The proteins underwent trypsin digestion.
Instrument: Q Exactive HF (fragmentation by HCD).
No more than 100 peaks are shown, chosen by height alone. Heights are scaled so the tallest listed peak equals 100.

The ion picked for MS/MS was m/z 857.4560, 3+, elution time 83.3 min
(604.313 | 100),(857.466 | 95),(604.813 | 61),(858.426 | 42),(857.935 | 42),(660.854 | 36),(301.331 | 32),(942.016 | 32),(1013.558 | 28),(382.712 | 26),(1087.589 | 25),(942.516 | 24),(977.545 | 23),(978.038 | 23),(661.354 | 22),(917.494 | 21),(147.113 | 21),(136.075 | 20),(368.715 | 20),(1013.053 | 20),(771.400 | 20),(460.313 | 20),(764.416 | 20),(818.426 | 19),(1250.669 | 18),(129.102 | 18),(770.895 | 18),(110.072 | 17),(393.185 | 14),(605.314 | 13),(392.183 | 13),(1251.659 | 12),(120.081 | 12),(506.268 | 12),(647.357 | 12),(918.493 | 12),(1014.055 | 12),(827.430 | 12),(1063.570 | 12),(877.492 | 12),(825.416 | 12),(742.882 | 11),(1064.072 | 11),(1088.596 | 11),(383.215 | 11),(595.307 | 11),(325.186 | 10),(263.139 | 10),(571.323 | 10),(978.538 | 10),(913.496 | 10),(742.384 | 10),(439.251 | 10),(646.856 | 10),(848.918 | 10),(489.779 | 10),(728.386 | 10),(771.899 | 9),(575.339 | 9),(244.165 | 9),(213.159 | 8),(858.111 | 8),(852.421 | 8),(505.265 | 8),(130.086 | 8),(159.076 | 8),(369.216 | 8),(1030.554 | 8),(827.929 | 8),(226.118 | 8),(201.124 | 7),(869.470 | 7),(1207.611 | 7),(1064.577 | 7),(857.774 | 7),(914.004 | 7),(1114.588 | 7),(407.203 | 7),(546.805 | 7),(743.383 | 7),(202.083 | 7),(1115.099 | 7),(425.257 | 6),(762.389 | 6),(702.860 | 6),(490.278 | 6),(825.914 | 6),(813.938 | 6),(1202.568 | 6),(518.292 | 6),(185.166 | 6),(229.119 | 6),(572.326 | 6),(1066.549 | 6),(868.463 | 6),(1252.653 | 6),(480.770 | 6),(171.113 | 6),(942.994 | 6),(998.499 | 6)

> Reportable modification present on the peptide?
The answer is yes: deamidation on N20.

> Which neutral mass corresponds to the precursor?
2569.346 Da [(m/z − 1.00728) × 3].

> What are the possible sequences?
NLRVGSHITGGDIYGIVNEN(+0.98)SLIK (high, 98%)

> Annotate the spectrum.
  147.113 y1
  460.313 y4
  575.339 y5
  818.426 y7
  917.494 y8
  1087.589 y10
  1250.669 y11
  764.416 b7
  382.712 b7(2+)
  877.492 b8
  439.251 b8(2+)
  489.779 b9(2+)
  518.292 b10(2+)
  546.805 b11(2+)
  1207.611 b12
  604.313 b12(2+)
  660.854 b13(2+)
  742.384 b14(2+)
  770.895 b15(2+)
  827.430 b16(2+)
  129.102 y1-18
  130.086 y1-17
  1013.558 y9-17
  480.770 b9-18(2+)
  595.307 b12-18(2+)
  762.389 b15-17(2+)
  868.463 b17-17(2+)
  159.076 internal TG
  171.113 internal GI
  185.166 internal IV-28
  201.124 internal SL
  213.159 internal IV
  229.119 internal DI
  392.183 internal DIY
  110.072 imm H
  136.075 imm Y
  383.215 b7(2+) iso1
  490.278 b9(2+) iso1
  604.813 b12(2+) iso1
  605.314 b12(2+) iso2
  661.354 b13(2+) iso1
  742.882 b14(2+) iso1
  743.383 b14(2+) iso2
  771.400 b15(2+) iso1
  771.899 b15(2+) iso2
  827.929 b16(2+) iso1
  918.493 y8 iso1
  1088.596 y10 iso1

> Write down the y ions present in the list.
y1, y4, y5, y7, y8, y10 and y11.

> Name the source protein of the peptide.
V-type proton ATPase catalytic subunit A (Atp6v1a, P50516), residues 140 to 163.

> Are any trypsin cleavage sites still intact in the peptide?
Missed cleavage count: 1; located after R3.

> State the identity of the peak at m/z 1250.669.
Assignment for m/z 1250.669: y11, i.e. the last 11 residues (YGIVNENSLIK), charge 1+.